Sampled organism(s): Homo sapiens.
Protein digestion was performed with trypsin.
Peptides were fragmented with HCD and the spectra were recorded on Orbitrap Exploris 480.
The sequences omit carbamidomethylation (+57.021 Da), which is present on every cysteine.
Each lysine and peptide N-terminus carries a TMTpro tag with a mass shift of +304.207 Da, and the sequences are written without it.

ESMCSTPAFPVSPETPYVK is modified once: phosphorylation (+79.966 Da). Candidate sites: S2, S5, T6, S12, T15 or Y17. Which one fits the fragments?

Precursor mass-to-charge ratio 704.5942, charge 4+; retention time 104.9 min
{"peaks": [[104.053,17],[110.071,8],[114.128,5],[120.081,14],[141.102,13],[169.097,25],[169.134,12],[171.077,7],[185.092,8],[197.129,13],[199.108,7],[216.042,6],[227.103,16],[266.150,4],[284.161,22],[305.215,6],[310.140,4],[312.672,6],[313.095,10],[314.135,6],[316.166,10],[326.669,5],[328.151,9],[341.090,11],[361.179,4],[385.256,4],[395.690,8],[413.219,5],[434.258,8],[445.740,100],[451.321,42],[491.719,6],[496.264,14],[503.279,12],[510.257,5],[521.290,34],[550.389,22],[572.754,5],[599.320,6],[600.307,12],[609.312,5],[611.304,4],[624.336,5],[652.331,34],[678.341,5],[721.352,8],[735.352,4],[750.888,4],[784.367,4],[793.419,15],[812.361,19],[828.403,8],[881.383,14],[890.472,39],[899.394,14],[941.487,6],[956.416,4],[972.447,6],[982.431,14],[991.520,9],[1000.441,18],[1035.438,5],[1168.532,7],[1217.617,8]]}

It is Y17, and not T15, that fits y4++ at 445.740, y3 at 793.419 and y4 at 890.472. The ions y4++ at 445.740, y3 at 793.419 and y4 at 890.472 fit Y17 and not S12. Y17, not T6, is consistent with y4++ at 445.740, y4 at 890.472 and b6 at 1000.441. The modification is located at Y17, i.e. ESMCSTPAFPVSPETPY(+79.97)VK.

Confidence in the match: firm
Labelled peaks: 104.053 imm(M); 120.081 imm(F); 141.102 internal PA-CO; 169.097 internal PA; 169.134 internal PV-CO; 185.092 internal SP; 197.129 internal PV; 199.108 internal TP; 216.042 imm(Y(ph)); 227.103 internal PE; 266.150 internal PVS-H2O; 284.161 internal PVS; 305.215 whole tag; 310.140 internal PET-H2O; 313.095 internal PY(+79.97)-CO; 314.135 internal SPE; 316.166 internal PAF; 328.151 internal PET; 341.090 internal PY(+79.97); 413.219 internal PAFP; 434.258 b1; 445.740 y4++; 451.321 y1; 496.264 y5++; 503.279 b2-H2O; 510.257 internal PVSPE; 521.290 b2; 550.389 y2; 599.320 internal PAFPVS; 600.307 y7-H2O++; 609.312 y7++; 611.304 internal PVSPET; 624.336 a3; 652.331 b3; 750.888 y10++; 784.367 a4; 793.419 y3; 812.361 b4; 881.383 b5-H2O; 890.472 y4; 899.394 b5; 972.447 a6; 982.431 b6-H2O; 991.520 y5; 1000.441 b6; 1168.532 b8; 1217.617 y7